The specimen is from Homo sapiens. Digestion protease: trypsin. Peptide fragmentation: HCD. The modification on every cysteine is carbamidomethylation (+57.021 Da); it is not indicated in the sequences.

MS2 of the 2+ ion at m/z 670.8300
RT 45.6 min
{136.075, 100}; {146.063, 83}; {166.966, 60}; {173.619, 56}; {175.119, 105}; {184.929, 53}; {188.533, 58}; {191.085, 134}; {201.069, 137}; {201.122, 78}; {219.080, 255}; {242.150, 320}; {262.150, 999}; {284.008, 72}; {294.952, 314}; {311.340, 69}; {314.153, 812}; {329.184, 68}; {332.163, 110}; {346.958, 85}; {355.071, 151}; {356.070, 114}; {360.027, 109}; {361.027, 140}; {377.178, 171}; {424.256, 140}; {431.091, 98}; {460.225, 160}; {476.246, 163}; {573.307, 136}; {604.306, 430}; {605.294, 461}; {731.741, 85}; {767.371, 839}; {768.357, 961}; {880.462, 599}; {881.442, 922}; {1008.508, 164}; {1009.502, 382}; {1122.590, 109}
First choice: MSLQLYQ[+0.9840]VDSR - probable, 95%
PTMs: deamidation on Q7; Formula: C57H93N15O20S; Error: +0.9 ppm; Share of listed intensity explained: 64%; Protein match: 5'-AMP-activated protein kinase catalytic subunit alpha-1 (PRKAA1, Q13131); Position in protein: 458-468; Observed mass: 1339.645 Da; Order not fixed by the main ion series: M1-S2
Peak annotations:
{136.075, 100} immonium Y; {146.063, 83} ?; {166.966, 60} ?; {173.619, 56} ?; {175.119, 105} y1+; {184.929, 53} ?; {188.533, 58} ?; {191.085, 134} a2+; {201.069, 137} b2-H2O+; {201.122, 78} internal SL; {219.080, 255} b2+; {242.150, 320} internal LQ; {262.150, 999} y2+; {284.008, 72} ?; {294.952, 314} ?; {311.340, 69} ?; {314.153, 812} b3-H2O+; {329.184, 68} internal SLQ; {332.163, 110} b3+; {346.958, 85} ?; {355.071, 151} ?; {356.070, 114} ?; {360.027, 109} ?; {361.027, 140} ?; {377.178, 171} y3+; {424.256, 140} ?; {431.091, 98} ?; {460.225, 160} b4+; {476.246, 163} y4+; {573.307, 136} b5+; {604.306, 430} ?; {605.294, 461} y5+; {731.741, 85} ?; {767.371, 839} ?; {768.357, 961} y6+; {880.462, 599} ?; {881.442, 922} y7+; {1008.508, 164} ?; {1009.502, 382} y8+; {1122.590, 109} y9+